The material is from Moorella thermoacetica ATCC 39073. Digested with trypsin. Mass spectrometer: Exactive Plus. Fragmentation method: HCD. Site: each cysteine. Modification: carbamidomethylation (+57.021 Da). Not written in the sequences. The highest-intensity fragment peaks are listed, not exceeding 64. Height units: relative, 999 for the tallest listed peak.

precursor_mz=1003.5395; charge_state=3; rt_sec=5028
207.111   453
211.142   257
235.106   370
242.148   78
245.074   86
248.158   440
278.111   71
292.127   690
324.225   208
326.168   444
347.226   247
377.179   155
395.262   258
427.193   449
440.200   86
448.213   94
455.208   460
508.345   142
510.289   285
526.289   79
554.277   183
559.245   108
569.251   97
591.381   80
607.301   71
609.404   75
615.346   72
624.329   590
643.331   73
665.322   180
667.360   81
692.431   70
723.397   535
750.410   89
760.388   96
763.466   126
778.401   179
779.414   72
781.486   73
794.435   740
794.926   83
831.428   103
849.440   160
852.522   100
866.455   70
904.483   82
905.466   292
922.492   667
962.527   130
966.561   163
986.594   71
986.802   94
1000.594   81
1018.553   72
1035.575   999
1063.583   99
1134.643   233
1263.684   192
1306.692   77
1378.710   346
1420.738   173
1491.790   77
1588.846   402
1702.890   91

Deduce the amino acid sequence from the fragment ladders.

The precursor appears at m/z 1003.5395 with charge 3+; its neutral mass is 3007.597 Da.

Reading from the C-terminal end, the y series starts at water plus a proton (19.018):
y2 248.158: +229.140 = a gap that may be K + T (this step gives no order)
y3 347.226: +99.068 = V
y4 510.289: +163.063 = Y
y5 624.329: +114.040 = N
y6 723.397: +99.068 = V
y7 794.435: +71.038 = A
y8 922.492: +128.057 = Q
y9 1035.575: +113.083 = L/I
y10 1134.643: +99.068 = V
y11 1263.684: +129.041 = E
y12 1378.710: +115.026 = D
y13 1491.790: +113.080 = L/I
y14 1588.846: +97.056 = P
y15 1702.890: +114.044 = N
Subtract the last y ion from the whole peptide (MH+): 1305.71 = a stretch that the mass alone does not identify

The b ladder begins at 1.007 (a proton) and is read from the N-terminus:
b2 235.106: +234.099 = a gap that may be A + Y, or F + S, or H + P (this step gives no order)
b3 292.127: +57.021 = G
b(n) 665.322: +373.195 = a stretch that the mass alone does not identify
b(n) 778.401: +113.079 = L/I
b(n) 849.440: +71.039 = A
b(n) 962.527: +113.087 = L/I
b(n) 1063.583: +101.056 = T
b(n) 1306.692: +243.109 = a gap that may be D + K, or G + W (this step gives no order)
b(n) 1420.738: +114.046 = N

Together the steps give [gap 234.099]G[gap 373.195]LALT[gap 243.109]NPLDEVLQAVNYV[gap 229.140], with each open stretch written as its mass. Each L may be isoleucine.

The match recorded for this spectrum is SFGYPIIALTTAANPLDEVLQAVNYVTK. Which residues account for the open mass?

234.099: SF, 234.100 by calculation
373.195: YPI, 373.200 by calculation
243.109: TAA, 243.122 by calculation
229.140: TK, 229.143 by calculation
The peptide's calculated mass is 3007.591 Da.

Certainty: high, 99%
Peak annotations: a2 = 207.111, internal-PI = 211.142, b2 = 235.106, internal-LQ = 242.148, internal-DE = 245.074, y2 = 248.158, internal-NY = 278.111, b3 = 292.127, internal-PII = 324.225, internal-PLD = 326.168, y3 = 347.226, internal-VNY = 377.179, internal-PIIA = 395.262, internal-AVNY = 448.213, internal-PLDE = 455.208, internal-PIIAL = 508.345, y4 = 510.289, internal-PLDEV = 554.277, y5-NH3 = 607.301, y5 = 624.329, b6 = 665.322, internal-PLDEVL = 667.360, y6 = 723.397, a7 = 750.410, b7 = 778.401, y7 = 794.435, y14++ = 794.926, b8-H2O = 831.428, b8 = 849.440, y8-H2O = 904.483, y8-NH3 = 905.466, y8 = 922.492, b9 = 962.527, y9-NH3 = 1018.553, y9 = 1035.575, b10 = 1063.583, y10 = 1134.643, y11 = 1263.684, b13 = 1306.692, y12 = 1378.710, b14 = 1420.738, y13 = 1491.790, y14 = 1588.846, y15 = 1702.890